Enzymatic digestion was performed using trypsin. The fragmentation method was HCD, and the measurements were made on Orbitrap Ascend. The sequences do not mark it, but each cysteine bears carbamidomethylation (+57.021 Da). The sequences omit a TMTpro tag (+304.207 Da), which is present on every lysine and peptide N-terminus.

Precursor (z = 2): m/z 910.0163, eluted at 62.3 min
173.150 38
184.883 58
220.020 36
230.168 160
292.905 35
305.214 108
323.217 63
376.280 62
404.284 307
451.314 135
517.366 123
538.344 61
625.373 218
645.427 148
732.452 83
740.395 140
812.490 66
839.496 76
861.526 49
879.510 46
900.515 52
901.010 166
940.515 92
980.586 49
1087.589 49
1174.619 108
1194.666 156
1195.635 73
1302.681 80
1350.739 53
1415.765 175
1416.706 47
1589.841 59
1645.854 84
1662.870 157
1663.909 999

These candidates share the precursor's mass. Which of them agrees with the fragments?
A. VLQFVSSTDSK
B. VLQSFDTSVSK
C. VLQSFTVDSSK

C - VLQSFTVDSSK.

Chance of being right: 0.99
Fragment ions: 305.214: cleaved tag | 376.280: a1 | 404.284: b1 | 451.314: y1 | 517.366: b2 | 538.344: y2 | 625.373: y3 | 645.427: b3 | 732.452: b4 | 740.395: y4 | 861.526: b5-H2O | 879.510: b5 | 901.010: parent-H2O++ | 940.515: y6 | 980.586: b6 | 1087.589: y7 | 1174.619: y8 | 1194.666: b8 | 1302.681: y9 | 1350.739: b10-H2O | 1415.765: y10